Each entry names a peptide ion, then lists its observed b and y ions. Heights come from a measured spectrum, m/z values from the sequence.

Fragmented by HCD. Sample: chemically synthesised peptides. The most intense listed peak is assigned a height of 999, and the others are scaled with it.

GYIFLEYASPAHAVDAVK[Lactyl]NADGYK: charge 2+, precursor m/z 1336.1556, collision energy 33
147.113;212 y1
221.092;387 b2
310.176;172 y2
334.176;999 b3
367.198;562 y3
481.245;395 b4
482.225;230 y4
553.262;318 y5
594.329;205 b5
667.305;533 y6
723.371;115 b6
867.421;494 y7
966.489;193 y8
1037.526;408 y9
1039.495;103 y19²⁺
1152.553;326 y10
1226.113;102 y22²⁺
1251.622;182 y11
1322.659;483 y12
1349.652;128 b12
1420.690;180 b13
1459.718;279 y13
1627.807;373 y15
1714.839;250 y16
1785.877;210 y17

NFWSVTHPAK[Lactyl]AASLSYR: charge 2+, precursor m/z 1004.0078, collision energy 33
175.119;55 y1
262.119;132 b2
338.182;20 y2
425.214;26 y3
448.198;126 b3
535.230;72 b4
568.309;39 y10²⁺
636.838;39 y11²⁺
687.362;48 y12²⁺
696.367;37 y6
735.346;26 b6
735.362;26 b13²⁺
767.405;68 y7
780.412;27 y14²⁺
872.405;43 b7
873.452;76 y15²⁺
946.986;19 y16²⁺
967.521;49 y8
1038.558;60 y9
1135.611;999 y10
1240.611;20 b10
1272.670;243 y11
1373.717;237 y12
1472.786;51 y13
1559.818;95 y14
1745.897;25 y15

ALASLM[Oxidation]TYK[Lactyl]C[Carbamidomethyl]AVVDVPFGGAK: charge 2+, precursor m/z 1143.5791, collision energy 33
147.113;22 y1
185.128;88 b2
218.150;25 y2
256.166;30 b3
275.171;48 y3
332.193;147 y4
343.198;69 b4
456.282;27 b5
479.261;48 y5
576.314;999 y6
603.317;22 b6
675.382;235 y7
790.409;165 y8
867.428;11 b8
889.478;165 y9
988.546;85 y10
1059.583;116 y11

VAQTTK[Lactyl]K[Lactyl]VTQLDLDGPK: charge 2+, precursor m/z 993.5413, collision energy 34
147.113;91 y1
171.113;156 b2
244.166;155 y2
299.171;191 b3
301.187;750 y3
400.219;90 b4
416.214;277 y4
501.267;53 b5
529.298;369 y5
644.325;326 y6
701.383;51 b6
757.409;294 y7
885.468;180 y8
901.499;42 b7
986.515;999 y9
1085.584;908 y10
1285.700;742 y11
1485.816;246 y12
1586.864;221 y13
1687.911;135 y14

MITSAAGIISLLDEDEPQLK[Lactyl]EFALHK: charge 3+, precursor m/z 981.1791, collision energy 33
147.113;182 y1
245.132;469 b2
284.172;264 y2
346.180;186 b3
397.256;119 y3
433.212;56 b4
468.293;169 y4
504.249;54 b5
575.286;32 b6
615.361;211 y5
632.307;87 b7
641.861;215 y10²⁺
744.404;250 y6
745.391;153 b8
858.475;83 b9
885.931;62 y14²⁺
944.520;324 y7
945.507;181 b10
999.015;46 y16²⁺
1042.531;71 y17²⁺
1057.604;224 y8
1058.591;131 b11
1099.073;100 y18²⁺
1099.567;80 b20²⁺
1155.615;43 y19²⁺
1184.126;40 y20²⁺
1185.663;68 y9
1282.715;999 y10
1411.758;222 y11
1526.785;148 y12
1655.828;125 y13
1770.854;293 y14
1883.938;173 y15
1884.926;136 b18
1997.023;51 y16

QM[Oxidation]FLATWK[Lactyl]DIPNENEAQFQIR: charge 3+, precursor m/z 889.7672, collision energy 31
175.119;382 y1
276.101;148 b2
288.203;486 y2
423.170;128 b3
503.259;66 y8²⁺
536.254;192 b4
563.330;188 y4
607.291;201 b5
673.328;526 y11²⁺
691.389;43 y5
708.339;28 b6
710.352;22 b11²⁺
762.426;130 y6
891.468;115 y7
894.418;184 b7
1005.511;546 y8
1031.005;197 y16²⁺
1094.534;119 b8
1134.554;149 y9
1248.597;139 y10
1345.650;999 y11
1458.734;81 y12
1573.760;38 y13

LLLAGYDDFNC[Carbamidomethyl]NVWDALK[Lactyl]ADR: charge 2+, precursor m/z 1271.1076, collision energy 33
175.119;506 y1
227.175;881 b2
290.146;151 y2
340.259;277 b3
361.183;508 y3
411.297;38 b4
468.318;20 b5
561.299;606 y4
631.381;21 b6
674.383;290 y5
745.420;974 y6
746.408;307 b7
860.447;606 y7
861.435;223 b8
1008.504;17 b9
1046.526;999 y8
1122.547;18 b10
1145.595;240 y9
1259.638;310 y10
1282.577;15 b11

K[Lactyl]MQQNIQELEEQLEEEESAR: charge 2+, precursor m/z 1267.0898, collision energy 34
175.119;371 y1
246.156;151 y2
332.164;718 b2
333.188;389 y3
460.222;783 b3
462.231;462 y4
588.281;326 b4
591.273;523 y5
702.324;402 b5
720.316;577 y6
815.408;423 b6
849.358;658 y7
962.443;655 y8
1072.509;238 b8
1090.501;573 y9
1219.544;842 y10
1348.586;999 y11
1461.670;930 y12
1590.713;838 y13
1718.771;919 y14
1831.856;340 y15
1945.899;346 y16

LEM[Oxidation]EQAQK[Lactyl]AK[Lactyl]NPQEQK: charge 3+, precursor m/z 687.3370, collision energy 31
138.089;8 y2²⁺
147.113;999 y1
243.134;27 b2
275.171;35 y2
315.166;287 y5²⁺
372.188;119 y6²⁺
390.169;74 b3
404.214;43 y3
472.246;67 y7²⁺
519.212;16 b4
523.745;20 b8²⁺
532.273;55 y4
559.263;92 b9²⁺
629.325;491 y5
647.271;140 b5
671.852;84 y10²⁺
718.308;91 b6
743.368;181 y6
771.400;20 y12²⁺
835.921;13 y13²⁺
846.366;138 b7
893.420;11 b14²⁺
943.484;101 y7
957.449;7 b15²⁺
1014.521;100 y8
1046.482;41 b8
1117.519;67 b9
1214.638;22 y9

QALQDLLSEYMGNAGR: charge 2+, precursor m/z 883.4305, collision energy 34
175.119;256 y1
200.103;213 b2
232.140;94 y2
303.178;43 y3
313.187;268 b3
474.242;181 y5
556.273;49 b5
605.282;153 y6
768.346;335 y7
897.388;235 y8
984.420;999 y9
1097.504;772 y10
1210.589;446 y11
1325.615;455 y12
1453.674;289 y13
1566.758;167 y14

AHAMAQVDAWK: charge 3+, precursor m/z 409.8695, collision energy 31
147.113;76 y1
202.618;2 y3²⁺
206.094;3 b4²⁺
209.103;44 b2
241.613;1 b5²⁺
260.132;4 y4²⁺
280.140;88 b3
305.642;3 b6²⁺
309.666;5 y5²⁺
333.192;44 y2
404.229;34 y3
409.214;999 y7²⁺
411.181;47 b4
482.218;76 b5
510.253;1 y9²⁺
519.256;129 y4
610.277;65 b6
618.325;84 y5
709.345;2 b7
746.383;1 y6

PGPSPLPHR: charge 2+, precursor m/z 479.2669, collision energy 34
155.081;301 b2
175.119;362 y1
252.134;23 b3
310.187;162 y5²⁺
339.166;57 b4
353.703;51 y6²⁺
402.230;68 y7²⁺
409.231;420 y3
430.741;71 y8²⁺
436.219;27 b5
522.315;77 y4
619.367;999 y5
706.399;310 y6
803.452;283 y7
860.474;669 y8

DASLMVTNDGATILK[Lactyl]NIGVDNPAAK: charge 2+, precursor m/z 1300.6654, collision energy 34
147.113;77 y1
187.071;166 b2
218.150;166 y2
274.103;435 b3
289.187;44 y3
386.240;857 y4
387.187;568 b4
500.283;523 y5
518.228;331 b5
615.310;387 y6
617.296;98 b6
714.378;127 y7
718.344;96 b7
771.400;999 y8
884.484;374 y9
998.527;649 y10
1198.643;409 y11
1311.727;476 y12
1424.811;180 y13
1525.858;239 y14
1653.917;154 y16
1768.944;69 y17
1882.987;50 y18
1984.035;85 y19

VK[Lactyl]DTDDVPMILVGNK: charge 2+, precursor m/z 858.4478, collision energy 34
147.113;107 y1
261.156;83 y2
300.192;546 b2
318.177;387 y3
415.219;284 b3
417.246;358 y4
436.257;9 y8²⁺
471.724;17 b8²⁺
516.266;64 b4
530.330;416 y5
543.305;74 y10²⁺
631.293;45 b5
643.414;151 y6
746.320;149 b6
774.454;42 y7
785.395;14 b14²⁺
845.389;68 b7
871.507;999 y8
970.575;146 y9
1073.482;19 b9
1085.602;129 y10
1186.566;13 b10
1200.629;150 y11
1301.677;179 y12
1416.704;386 y13